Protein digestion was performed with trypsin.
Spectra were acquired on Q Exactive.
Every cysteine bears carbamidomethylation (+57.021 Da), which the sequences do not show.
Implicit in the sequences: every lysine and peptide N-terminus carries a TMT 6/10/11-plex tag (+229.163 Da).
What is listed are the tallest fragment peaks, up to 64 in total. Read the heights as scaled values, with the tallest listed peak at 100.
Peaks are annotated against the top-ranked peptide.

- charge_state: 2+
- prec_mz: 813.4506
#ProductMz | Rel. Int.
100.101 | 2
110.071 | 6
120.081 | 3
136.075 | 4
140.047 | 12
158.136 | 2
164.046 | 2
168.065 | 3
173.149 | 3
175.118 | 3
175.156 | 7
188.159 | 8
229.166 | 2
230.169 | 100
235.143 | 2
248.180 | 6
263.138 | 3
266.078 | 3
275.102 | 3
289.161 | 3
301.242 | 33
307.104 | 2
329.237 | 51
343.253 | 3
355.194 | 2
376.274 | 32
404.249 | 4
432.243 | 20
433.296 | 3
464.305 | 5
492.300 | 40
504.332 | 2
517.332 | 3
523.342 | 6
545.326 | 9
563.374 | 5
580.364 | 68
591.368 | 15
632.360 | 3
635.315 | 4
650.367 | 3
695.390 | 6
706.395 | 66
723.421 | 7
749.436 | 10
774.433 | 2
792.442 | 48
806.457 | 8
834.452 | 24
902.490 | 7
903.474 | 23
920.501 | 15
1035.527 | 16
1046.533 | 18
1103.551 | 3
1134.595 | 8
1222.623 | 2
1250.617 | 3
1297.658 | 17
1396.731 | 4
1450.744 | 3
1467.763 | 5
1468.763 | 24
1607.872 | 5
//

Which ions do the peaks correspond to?
376.274,y1 +K
523.342,y2 +F
580.364,y3 +G
695.390,y4 +N[Deamidated]
792.442,y5 +P
920.501,y6 +Q
1035.527,y7 +D
1134.595,y8 +V
1297.658,y9 +Y
329.237,b1 +V
492.300,b2 +Y
591.368,b3 +V
706.395,b4 +D
834.452,b5 +Q
1046.533,b7 +PN[Deamidated]
1103.551,b8 +G
1250.617,b9 +F
903.474,y6-17
301.242,a1
464.305,a2
563.374,a3
806.457,a5
1222.623,a9
235.143,internal-YV-28
263.138,internal-YV
120.081,imm F
136.075,imm Y
230.169,cleaved tag

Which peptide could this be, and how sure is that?
- VYVDQPN[Deamidated]GFK, near certain

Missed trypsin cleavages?
It has none.

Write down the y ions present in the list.
y1, y2, y3, y4, y5, y6, y7, y8 and y9.